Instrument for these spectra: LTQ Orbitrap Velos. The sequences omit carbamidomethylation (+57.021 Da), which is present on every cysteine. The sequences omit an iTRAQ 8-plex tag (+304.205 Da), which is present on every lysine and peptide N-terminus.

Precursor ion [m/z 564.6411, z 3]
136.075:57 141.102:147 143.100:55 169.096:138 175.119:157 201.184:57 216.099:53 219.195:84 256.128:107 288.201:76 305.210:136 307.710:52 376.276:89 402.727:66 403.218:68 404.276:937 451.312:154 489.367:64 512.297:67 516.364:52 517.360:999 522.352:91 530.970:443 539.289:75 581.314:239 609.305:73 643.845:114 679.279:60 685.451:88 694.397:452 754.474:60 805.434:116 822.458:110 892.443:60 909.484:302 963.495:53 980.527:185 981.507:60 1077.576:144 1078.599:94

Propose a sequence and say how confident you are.
VLPASQIS(+79.97)SHLR
Certainty: probable
Also possible: VLPASQISS(+79.97)HLR, unlikely

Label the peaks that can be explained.
  517.36 b2
  404.28 b1
  694.40 y6-H3PO4
  909.48 y8-H3PO4
  581.31 y5-H3PO4
  980.53 y9-H3PO4
  175.12 y1
  141.10 internal-PA-CO
  1077.58 y10-H3PO4
  169.10 internal-PA
  305.21 cleaved tag
  822.46 y7-H3PO4
  256.13 internal-PAS
  376.28 a1
  685.45 b4
  288.20 y2
  539.29 y10-H3PO4^2
  512.30 y4
  489.37 a2
  754.47 b5-H2O
  679.28 y5
  216.10 internal-SQ

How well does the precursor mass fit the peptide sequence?
Calc. m/z 564.6431, error -3.5 ppm.

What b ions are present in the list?
b1, b2 and b4.

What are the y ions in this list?
y1, y2, y4 and y5.

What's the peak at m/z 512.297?
m/z 512.297 represents y4, namely the last 4 residues (SHLR), charge 1+.